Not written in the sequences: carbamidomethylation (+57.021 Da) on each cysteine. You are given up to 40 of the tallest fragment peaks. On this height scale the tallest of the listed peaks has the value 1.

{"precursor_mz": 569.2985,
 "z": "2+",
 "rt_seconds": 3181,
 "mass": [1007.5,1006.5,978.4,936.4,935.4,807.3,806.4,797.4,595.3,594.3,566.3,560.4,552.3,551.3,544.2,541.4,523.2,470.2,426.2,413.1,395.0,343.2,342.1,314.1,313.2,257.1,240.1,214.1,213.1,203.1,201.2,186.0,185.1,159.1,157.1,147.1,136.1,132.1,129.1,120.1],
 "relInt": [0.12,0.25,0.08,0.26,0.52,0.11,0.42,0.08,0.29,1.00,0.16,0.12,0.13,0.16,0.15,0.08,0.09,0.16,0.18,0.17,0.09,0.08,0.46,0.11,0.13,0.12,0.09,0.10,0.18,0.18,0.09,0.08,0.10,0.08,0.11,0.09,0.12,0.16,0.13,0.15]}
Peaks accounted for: 132.1 -> y1 +I, 203.1 -> y2 +A, 544.2 -> y5 +PDE, 157.1 -> b1 +(+27.99)-Q, 313.2 -> b2 +R, 426.2 -> b3 +L, 523.2 -> b4 +P, 594.3 -> b5 +A, 806.4 -> b7 +PD, 935.4 -> b8 +E, 1006.5 -> b9 +A, 185.1 -> y2-H2O, 129.1 -> a1, 566.3 -> a5, 978.4 -> a9, 560.4 -> prec-H2O^2, 595.3 -> b5 isotope, 807.3 -> b7 isotope, 936.4 -> b8 isotope, 1007.5 -> b9 isotope
Possible identities:
1. (+27.99)-QRLPAPDEAI (90%)
Precursor error: -0.1 ppm; Intensity explained: 63%; Bond coverage: 8 of 9; Protein: Glycogen phosphorylase, muscle form (PYGM, P11217); Measured neutral mass: 1136.582 Da; Order not shown by the fragments: P6-D7

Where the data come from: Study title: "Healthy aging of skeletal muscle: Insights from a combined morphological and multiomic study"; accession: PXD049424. The analysed material came from Homo sapiens. Experimental condition: material: skeletal muscle biopsy; clinical group: healthy (no neuromuscular disorder); extract: whole tissue protein lysate, tryptic digest. The proteins were cleaved with trypsin. Acquired on Orbitrap Fusion Lumos with HCD. Fragment tolerance: 0.5 m/z.